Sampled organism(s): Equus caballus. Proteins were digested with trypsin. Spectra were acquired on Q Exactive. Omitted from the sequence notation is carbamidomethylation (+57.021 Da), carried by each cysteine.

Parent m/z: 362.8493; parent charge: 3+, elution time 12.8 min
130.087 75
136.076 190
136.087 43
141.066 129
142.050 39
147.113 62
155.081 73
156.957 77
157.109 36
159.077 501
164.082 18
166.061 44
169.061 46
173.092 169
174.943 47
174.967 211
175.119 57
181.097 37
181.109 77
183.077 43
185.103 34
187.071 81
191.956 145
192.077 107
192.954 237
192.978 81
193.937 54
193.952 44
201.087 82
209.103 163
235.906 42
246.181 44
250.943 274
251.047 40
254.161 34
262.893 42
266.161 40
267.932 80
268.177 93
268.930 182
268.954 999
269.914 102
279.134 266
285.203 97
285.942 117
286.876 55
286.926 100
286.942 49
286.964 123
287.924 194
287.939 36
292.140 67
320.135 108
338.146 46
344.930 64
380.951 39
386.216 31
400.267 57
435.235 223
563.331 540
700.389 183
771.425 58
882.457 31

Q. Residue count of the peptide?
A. 9 amino acid residues.

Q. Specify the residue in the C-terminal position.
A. Y, tyrosine.

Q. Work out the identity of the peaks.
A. imm Y = 136.076, a2+ = 159.077, b2-H2O+ = 169.061, b2+ = 187.071, y2+ = 279.134, internal-EAH-H2O = 320.135, internal-EAH = 338.146, y6++ = 386.216, y3+ = 435.235, y4+ = 563.331, y5+ = 700.389, y6+ = 771.425, y7-H2O+ = 882.457

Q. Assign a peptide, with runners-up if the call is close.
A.
  DAEAHKRPY - almost certain

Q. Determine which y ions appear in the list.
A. y2, y3, y4, y5 and y6.

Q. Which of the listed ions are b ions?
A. b2.

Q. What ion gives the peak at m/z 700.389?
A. m/z 700.389 represents y5+, namely the last 5 residues (HKRPY), charge 1+.